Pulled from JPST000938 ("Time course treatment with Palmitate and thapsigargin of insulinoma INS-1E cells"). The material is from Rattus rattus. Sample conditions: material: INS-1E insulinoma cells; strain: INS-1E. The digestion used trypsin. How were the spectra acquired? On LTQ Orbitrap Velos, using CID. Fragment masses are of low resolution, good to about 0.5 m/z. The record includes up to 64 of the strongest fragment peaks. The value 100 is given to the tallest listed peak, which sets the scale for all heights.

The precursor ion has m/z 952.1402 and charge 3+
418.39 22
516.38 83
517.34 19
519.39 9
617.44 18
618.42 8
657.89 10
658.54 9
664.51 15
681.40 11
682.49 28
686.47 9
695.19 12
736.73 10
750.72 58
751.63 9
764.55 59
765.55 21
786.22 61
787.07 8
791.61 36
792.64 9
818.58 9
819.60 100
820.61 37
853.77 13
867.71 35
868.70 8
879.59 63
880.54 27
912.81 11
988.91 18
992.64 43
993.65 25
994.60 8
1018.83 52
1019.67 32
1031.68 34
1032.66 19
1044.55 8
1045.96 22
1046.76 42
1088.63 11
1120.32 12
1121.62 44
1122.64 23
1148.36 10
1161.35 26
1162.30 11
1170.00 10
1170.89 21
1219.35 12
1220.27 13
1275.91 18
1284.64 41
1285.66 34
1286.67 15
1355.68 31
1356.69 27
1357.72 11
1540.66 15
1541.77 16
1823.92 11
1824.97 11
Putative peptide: (+304.21)-ITYHPDGPEGQAYEIDFTPPFR
Estimated confidence: 0.99
Chemical formula: C125[13C]7H188N31[15N]O39
Precursor mass error: +2.5 ppm
Intensity explained: 79%
Bond coverage: 16 of 21
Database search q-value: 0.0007
Observed mass: 2853.399 Da
Order not shown by the fragments: P5-D6, P8-E9, P19-R22
Peaks accounted for:
418.39 22 b1
516.38 83 y4
517.34 19 y4 iso1
519.39 9 b2
617.44 18 y5
618.42 8 y5 iso1
657.89 10 b9^2
658.54 9 unknown
664.51 15 b3-H2O
681.40 11 unknown
682.49 28 b3
686.47 9 b10^2
695.19 12 unknown
736.73 10 unknown
750.72 58 b11^2
751.63 9 unknown
764.55 59 y6
765.55 21 y6 iso1
786.22 61 b12^2
787.07 8 unknown
791.61 36 a4
792.64 9 unknown
818.58 9 unknown
819.60 100 b4
820.61 37 b4 iso1
853.77 13 unknown
867.71 35 b13^2
868.70 8 unknown
879.59 63 y7
880.54 27 y7 iso1
912.81 11 y16^2
988.91 18 b15^2
992.64 43 y8
993.65 25 y8 iso1
994.60 8 unknown
1018.83 52 y18^2
1019.67 32 unknown
1031.68 34 b6
1032.66 19 b6 iso1
1044.55 8 unknown
1045.96 22 b16^2
1046.76 42 unknown
1088.63 11 b7
1120.32 12 unknown
1121.62 44 y9
1122.64 23 y9 iso1
1148.36 10 unknown
1161.35 26 b18-H2O^2
1162.30 11 unknown
1170.00 10 b18^2
1170.89 21 unknown
1219.35 12 y21^2
1220.27 13 unknown
1275.91 18 unknown
1284.64 41 y10
1285.66 34 y10 iso1
1286.67 15 unknown
1355.68 31 y11
1356.69 27 y11 iso1
1357.72 11 unknown
1540.66 15 unknown
1541.77 16 unknown
1823.92 11 y16
1824.97 11 y16 iso1